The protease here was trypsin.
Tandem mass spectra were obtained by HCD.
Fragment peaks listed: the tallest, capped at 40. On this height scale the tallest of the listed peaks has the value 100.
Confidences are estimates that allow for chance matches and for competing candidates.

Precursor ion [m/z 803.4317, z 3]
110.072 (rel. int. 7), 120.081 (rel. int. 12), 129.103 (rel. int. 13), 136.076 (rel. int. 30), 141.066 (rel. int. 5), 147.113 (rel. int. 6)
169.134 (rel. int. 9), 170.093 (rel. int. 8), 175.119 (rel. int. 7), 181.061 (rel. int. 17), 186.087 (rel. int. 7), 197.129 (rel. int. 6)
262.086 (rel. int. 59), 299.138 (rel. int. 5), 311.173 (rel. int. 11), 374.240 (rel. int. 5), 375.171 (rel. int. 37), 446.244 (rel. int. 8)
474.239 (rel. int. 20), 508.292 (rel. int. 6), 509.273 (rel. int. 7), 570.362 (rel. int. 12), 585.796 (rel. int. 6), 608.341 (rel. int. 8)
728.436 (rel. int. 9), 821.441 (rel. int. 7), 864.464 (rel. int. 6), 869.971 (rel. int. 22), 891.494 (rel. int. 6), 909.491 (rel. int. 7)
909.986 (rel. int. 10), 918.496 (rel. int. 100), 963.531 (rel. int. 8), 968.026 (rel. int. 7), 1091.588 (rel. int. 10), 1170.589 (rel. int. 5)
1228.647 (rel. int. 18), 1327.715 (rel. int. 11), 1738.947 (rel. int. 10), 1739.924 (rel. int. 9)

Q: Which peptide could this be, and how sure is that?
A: NM[Oxidation]LVVPPGSGIVHQVNLEYLGR, 99%

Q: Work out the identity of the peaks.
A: y1 at 175.119, y4 at 508.292, y7 at 864.464, y8 at 963.531, y9 at 1091.588, y10 at 1228.647, y11 at 1327.715, y15^2 at 821.441, y16^2 at 869.971, y17^2 at 918.496, y18^2 at 968.026, b2 at 262.086, b3 at 375.171, b4 at 474.239, y17-H2O^2 at 909.491, y17-NH3^2 at 909.986, b3-CH4SO at 311.173, a4 at 446.244, int VP-CO at 169.134, int VP at 197.129, int PGSG at 299.138, int PPGSGI at 509.273, immonium H at 110.072, immonium Y at 136.076

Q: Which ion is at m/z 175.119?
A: The peak at m/z 175.119 is the ion y1, which here means the last residue (R), charge 1+.

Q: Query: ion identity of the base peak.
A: Peak m/z 918.496 -> y17^2: the last 17 residues (PPGSGIVHQVNLEYLGR), charge 2+.

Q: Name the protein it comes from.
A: Aconitate hydratase (LOC123139919, A0A3B6PT84), residues 247 to 268 (shared; other genes: 3).